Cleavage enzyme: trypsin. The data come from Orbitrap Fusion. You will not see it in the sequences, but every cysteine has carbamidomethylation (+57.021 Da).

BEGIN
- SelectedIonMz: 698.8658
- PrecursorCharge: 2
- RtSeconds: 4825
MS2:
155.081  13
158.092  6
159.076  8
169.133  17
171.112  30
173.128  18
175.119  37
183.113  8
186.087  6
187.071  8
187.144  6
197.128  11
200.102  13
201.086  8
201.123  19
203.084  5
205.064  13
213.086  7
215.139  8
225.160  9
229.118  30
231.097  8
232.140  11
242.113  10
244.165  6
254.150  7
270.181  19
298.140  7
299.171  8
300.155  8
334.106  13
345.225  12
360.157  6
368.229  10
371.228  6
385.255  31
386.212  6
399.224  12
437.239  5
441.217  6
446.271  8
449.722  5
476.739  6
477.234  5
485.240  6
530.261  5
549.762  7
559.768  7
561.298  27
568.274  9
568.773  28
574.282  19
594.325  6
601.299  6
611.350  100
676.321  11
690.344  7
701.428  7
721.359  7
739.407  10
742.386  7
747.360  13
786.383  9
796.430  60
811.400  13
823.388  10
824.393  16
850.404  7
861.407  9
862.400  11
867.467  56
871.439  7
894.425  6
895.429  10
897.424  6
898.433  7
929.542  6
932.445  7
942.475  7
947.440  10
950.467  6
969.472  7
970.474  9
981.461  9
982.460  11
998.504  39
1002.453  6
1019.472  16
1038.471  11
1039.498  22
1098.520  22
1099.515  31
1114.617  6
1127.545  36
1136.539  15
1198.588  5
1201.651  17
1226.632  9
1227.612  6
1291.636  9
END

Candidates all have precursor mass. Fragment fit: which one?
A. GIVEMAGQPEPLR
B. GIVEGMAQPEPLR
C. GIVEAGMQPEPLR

Answer: A
Matched b and y ion counts: 14 for A, 11 for B and 11 for C.

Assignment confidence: 99%
Annotated peaks:
| m/z | ion |
|---|---|
| 175.119 | y1 |
| 385.255 | y3 |
| 611.350 | y5 |
| 739.407 | y6 |
| 796.430 | y7 |
| 867.467 | y8 |
| 998.504 | y9 |
| 1127.545 | y10 |
| 171.112 | b2 |
| 270.181 | b3 |
| 399.224 | b4 |
| 530.261 | b5 |
| 601.299 | b6 |
| 786.383 | b8 |
| 158.092 | y1-NH3 |
| 368.229 | y3-NH3 |
| 594.325 | y5-NH3 |
| 371.228 | a4 |
| 360.157 | VEM internal |
| 437.239 | PEPL internal |